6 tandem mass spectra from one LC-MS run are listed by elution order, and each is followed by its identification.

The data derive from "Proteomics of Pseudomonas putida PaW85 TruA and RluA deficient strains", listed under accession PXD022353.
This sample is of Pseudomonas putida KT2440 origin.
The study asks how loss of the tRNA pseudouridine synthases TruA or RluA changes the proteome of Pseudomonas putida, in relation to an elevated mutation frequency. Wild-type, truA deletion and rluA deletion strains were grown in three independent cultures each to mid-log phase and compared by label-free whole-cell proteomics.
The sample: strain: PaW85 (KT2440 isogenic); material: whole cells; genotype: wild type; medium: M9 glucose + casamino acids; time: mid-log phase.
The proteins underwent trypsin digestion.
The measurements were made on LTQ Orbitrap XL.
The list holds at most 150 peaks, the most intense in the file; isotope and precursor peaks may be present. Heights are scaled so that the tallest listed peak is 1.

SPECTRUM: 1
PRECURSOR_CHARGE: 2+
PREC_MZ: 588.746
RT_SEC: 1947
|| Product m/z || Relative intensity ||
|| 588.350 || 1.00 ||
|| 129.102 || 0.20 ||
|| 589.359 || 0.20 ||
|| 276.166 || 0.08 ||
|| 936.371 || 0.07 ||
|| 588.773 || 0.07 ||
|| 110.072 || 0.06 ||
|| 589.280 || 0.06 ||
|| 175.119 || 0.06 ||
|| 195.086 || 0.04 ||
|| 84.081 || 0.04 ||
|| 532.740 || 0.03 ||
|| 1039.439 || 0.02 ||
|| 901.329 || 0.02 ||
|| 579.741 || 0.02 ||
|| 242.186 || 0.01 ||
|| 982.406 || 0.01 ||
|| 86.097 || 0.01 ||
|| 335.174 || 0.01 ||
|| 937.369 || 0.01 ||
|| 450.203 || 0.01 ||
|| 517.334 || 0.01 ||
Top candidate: HGTC(+57.02)LC(+57.02)GDTR [fairly high, 90%]
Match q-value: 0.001 | From protein: CENP-V/GFA domain-containing protein (PP_4314, Q88EY6) | Measured neutral mass: 1175.477 Da
Fragment annotation: 276.166 -> y2; 110.072 -> imm(H); 175.119 -> y1; 195.086 -> b2; 901.329 -> b8; 579.741 -> precursor-H2O++; 982.406 -> y8; 86.097 -> imm(L/I)

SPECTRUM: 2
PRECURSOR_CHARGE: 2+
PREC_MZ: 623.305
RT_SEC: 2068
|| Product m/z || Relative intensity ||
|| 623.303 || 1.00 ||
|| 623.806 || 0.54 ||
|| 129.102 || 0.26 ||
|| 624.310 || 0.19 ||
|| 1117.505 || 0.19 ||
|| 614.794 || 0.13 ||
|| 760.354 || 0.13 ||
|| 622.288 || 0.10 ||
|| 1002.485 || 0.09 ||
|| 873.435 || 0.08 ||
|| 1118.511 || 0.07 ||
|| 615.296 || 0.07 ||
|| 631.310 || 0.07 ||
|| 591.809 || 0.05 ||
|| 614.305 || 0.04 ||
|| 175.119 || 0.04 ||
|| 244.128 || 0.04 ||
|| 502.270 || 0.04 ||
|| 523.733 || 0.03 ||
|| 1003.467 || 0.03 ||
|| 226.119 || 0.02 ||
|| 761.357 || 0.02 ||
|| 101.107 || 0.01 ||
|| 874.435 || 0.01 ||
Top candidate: KDELEEQQAR [high, 99%]
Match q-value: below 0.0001 | From protein: Nuclease SbcCD subunit C (sbcC, Q88LB1) | Measured neutral mass: 1244.595 Da
Fragment annotation: 623.303 -> precursor++; 623.806 -> precursor++ isotope; 624.310 -> precursor++ 2nd isotope; 1117.505 -> y9; 614.794 -> precursor-NH3++; 760.354 -> y6; 1002.485 -> y8; 873.435 -> y7; 1118.511 -> y9 isotope; 615.296 -> precursor-NH3++ isotope; 631.310 -> y5; 614.305 -> precursor-H2O++; 175.119 -> y1; 244.128 -> b2; 502.270 -> y4; 226.119 -> b2-H2O; 761.357 -> y6 isotope; 101.107 -> a1; 874.435 -> y7 isotope

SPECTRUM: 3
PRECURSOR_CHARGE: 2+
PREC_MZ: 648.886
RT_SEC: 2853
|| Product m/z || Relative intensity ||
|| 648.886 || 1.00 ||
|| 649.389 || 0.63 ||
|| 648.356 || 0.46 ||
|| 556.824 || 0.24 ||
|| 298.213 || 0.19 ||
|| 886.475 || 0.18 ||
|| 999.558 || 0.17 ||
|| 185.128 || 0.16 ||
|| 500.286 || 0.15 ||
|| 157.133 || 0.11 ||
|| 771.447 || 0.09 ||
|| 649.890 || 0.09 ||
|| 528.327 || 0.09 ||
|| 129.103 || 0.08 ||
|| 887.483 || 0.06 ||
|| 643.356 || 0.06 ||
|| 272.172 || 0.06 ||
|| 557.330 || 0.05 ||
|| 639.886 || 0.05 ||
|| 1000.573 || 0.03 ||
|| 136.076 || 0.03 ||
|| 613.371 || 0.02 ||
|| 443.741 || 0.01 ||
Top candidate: ALIIDKDKQPR [fairly high, 95%]; or ALLIDKDKQPR [very low, 5%]
Leucine and isoleucine cannot be told apart here.
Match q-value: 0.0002 | From protein: 3-hydroxyisobutyryl-CoA hydrolase (PP_3491, Q88H70) | Measured neutral mass: 1295.757 Da
Fragment annotation, assuming the first: 648.886 -> precursor++; 649.389 -> precursor++ isotope; 556.824 -> y9++; 298.213 -> b3; 886.475 -> y7; 999.558 -> y8; 185.128 -> b2; 500.286 -> y8++; 157.133 -> a2; 771.447 -> y6; 649.890 -> precursor++ 2nd isotope; 528.327 -> y4; 887.483 -> y7 isotope; 643.356 -> y5; 272.172 -> y2; 557.330 -> y9++ isotope; 639.886 -> precursor-H2O++; 613.371 -> y10++; 443.741 -> y7++

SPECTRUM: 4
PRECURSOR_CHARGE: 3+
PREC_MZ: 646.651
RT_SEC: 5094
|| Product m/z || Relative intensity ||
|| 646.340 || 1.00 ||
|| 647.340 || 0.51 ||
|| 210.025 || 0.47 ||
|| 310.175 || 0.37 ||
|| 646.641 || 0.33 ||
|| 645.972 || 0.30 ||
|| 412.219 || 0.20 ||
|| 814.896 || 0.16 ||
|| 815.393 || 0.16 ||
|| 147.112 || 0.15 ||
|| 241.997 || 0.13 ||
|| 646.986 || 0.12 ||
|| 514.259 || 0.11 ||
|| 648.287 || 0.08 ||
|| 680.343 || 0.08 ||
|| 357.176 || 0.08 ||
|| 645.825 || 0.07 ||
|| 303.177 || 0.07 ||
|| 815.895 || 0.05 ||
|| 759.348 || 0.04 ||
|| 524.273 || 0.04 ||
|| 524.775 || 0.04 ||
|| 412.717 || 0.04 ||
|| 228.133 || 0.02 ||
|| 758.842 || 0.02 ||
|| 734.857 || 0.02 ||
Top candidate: INELKESDADIREDYK [fairly high, 90%]
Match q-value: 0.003 | From protein: Chromosomal replication initiator protein DnaA (dnaA, P0A116) | Measured neutral mass: 1936.931 Da
Fragment annotation: 310.175 -> y2; 412.219 -> y6++; 814.896 -> b14++; 815.393 -> b14++ isotope; 147.112 -> y1; 514.259 -> int. DIRE; 357.176 -> b3; 815.895 -> b14++ 2nd isotope; 412.717 -> y6++ isotope; 228.133 -> b2; 734.857 -> y12++

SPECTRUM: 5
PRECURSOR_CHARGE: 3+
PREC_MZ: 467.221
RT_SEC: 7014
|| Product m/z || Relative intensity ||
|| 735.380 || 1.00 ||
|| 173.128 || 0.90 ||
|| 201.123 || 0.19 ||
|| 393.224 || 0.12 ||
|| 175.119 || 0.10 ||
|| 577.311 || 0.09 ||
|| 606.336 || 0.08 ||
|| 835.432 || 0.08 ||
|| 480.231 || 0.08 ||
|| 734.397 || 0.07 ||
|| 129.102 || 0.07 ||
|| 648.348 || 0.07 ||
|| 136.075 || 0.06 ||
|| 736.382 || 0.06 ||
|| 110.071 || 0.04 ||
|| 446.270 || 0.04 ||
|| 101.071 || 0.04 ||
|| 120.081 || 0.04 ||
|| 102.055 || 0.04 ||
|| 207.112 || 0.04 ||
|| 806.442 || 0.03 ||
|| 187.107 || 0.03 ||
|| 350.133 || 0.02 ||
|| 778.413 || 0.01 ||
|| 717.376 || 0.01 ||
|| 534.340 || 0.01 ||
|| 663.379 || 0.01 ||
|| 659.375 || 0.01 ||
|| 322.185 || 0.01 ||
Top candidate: AYDVESEGGVAFR [fairly high, 90%]
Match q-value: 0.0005 | From protein: Thioredoxin peroxidase (tsaA, Q88NW9) | Measured neutral mass: 1398.641 Da
Fragment annotation: 735.380 -> y7; 393.224 -> y3; 175.119 -> y1; 606.336 -> y6; 136.075 -> imm(Y); 736.382 -> y7 isotope; 120.081 -> imm(F); 102.055 -> imm(E); 207.112 -> a2; 350.133 -> b3; 717.376 -> y7-H2O; 322.185 -> y2
Probable co-eluting peptide: VGDEFVLR, 2+, precursor 467.75. Ions: 534.340 -> y4; 663.379 -> y5; 778.413 -> y6; 835.432 -> y7

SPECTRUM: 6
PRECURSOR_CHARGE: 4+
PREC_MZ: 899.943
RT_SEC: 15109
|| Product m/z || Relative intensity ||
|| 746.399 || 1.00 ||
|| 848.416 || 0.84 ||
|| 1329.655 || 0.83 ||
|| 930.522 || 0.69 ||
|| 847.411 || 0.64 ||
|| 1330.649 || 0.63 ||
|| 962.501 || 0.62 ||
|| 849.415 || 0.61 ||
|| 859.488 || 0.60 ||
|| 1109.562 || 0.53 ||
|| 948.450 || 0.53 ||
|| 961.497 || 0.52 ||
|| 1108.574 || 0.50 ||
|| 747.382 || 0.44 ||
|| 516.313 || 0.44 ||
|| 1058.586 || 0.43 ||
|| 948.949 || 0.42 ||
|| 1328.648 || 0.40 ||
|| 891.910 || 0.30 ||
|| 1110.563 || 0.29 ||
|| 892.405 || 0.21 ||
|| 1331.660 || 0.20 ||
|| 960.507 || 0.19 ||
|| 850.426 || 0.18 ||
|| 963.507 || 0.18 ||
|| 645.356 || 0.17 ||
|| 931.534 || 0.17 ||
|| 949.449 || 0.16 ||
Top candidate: RKDC(+57.02)EEVGFISQAFDLPSETTQQALTELIDR [fairly high, 90%]
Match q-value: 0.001 | From protein: Bifunctional protein FolD 2 (folD2, Q88KM5) | Measured neutral mass: 3595.743 Da
Fragment annotation: 746.399 -> y6; 930.522 -> y8; 859.488 -> y7; 948.450 -> b16++; 516.313 -> y4; 1058.586 -> y9; 948.949 -> b16++ isotope; 891.910 -> b15++; 892.405 -> b15++ isotope; 645.356 -> y5; 949.449 -> b16++ 2nd isotope